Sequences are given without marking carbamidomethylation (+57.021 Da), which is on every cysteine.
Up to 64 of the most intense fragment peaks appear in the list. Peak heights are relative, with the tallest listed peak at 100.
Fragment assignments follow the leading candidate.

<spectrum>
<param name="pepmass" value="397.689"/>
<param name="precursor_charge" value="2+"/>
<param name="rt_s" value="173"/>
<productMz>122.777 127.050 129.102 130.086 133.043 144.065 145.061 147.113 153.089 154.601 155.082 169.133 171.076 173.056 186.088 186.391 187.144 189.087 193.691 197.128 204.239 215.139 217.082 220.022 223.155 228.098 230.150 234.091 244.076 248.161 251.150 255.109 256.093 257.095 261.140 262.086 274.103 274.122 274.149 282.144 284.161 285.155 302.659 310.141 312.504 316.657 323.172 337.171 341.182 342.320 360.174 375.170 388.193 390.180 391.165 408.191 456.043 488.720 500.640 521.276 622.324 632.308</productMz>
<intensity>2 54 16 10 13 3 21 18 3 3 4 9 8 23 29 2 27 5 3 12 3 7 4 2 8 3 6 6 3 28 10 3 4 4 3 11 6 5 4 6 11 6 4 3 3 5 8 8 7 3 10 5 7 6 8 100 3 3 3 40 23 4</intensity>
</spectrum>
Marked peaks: 129.10 = y1-H2O, 130.09 = y1-NH3, 133.04 = immonium C(cam), 145.06 = a2, 147.11 = y1, 173.06 = b2, 187.14 = internal TI-CO, 189.09 = internal DT-CO, 197.13 = internal TI-H2O, 215.14 = internal TI, 217.08 = internal DT, 230.15 = y2-H2O, 234.09 = internal CT-CO, 244.08 = internal CT-H2O, 248.16 = y2, 256.09 = b3-H2O, 261.14 = y4²⁺, 262.09 = internal CT, 274.10 = b3, 274.12 = internal IC, 302.66 = y5-H2O²⁺, 360.17 = y6-H2O²⁺, 375.17 = internal TIC, 390.18 = y3-H2O, 391.17 = y3-NH3, 408.19 = y3, 521.28 = y4, 622.32 = y5
Suggested sequence: GDTICTK [0.98]
Modified residues: only the fixed ones; Formula: C31H55N9O13S; Theoretical neutral mass: 793.3640 Da; Intensity explained: 64%; Bonds covered: 5 of 6; Precursor neutral mass: 793.363 Da; Residues whose order the peaks leave open: G1-D2

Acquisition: Protease for the digest: trypsin. Run on Q Exactive.